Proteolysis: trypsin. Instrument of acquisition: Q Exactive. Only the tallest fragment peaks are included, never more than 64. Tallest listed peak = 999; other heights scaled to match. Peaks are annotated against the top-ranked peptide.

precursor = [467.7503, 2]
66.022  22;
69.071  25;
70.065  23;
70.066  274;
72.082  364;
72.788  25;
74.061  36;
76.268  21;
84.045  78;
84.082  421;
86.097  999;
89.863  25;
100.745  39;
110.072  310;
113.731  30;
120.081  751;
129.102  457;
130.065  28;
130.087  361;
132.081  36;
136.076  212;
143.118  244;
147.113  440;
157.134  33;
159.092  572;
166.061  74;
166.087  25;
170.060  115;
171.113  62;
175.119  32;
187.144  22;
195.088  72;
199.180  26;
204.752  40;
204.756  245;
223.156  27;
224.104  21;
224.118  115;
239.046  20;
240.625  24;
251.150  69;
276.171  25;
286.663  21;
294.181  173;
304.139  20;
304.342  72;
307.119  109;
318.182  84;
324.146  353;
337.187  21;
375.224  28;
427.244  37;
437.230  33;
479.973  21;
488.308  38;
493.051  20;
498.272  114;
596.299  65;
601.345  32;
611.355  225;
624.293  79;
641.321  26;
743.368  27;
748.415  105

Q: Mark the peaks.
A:
* 84.082 = K-NH3 immonium
* 86.097 = L/I immonium
* 110.072 = H immonium
* 120.081 = F immonium
* 129.102 = y1-H2O+
* 130.087 = y1-NH3+
* 143.118 = LG-CO internal
* 147.113 = y1+
* 159.092 = W immonium
* 171.113 = LG internal
* 223.156 = HL-CO internal
* 251.150 = HL internal
* 276.171 = y2-H2O+
* 294.181 = y2+
* 318.182 = LGF internal
* 324.146 = b2+
* 437.230 = b3+
* 498.272 = y4+
* 611.355 = y5+
* 641.321 = b5+
* 748.415 = y6+

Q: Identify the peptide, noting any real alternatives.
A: WHLGFFK (99%)

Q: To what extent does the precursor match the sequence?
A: m/z (calc) = 467.7503; error = -0.1 ppm.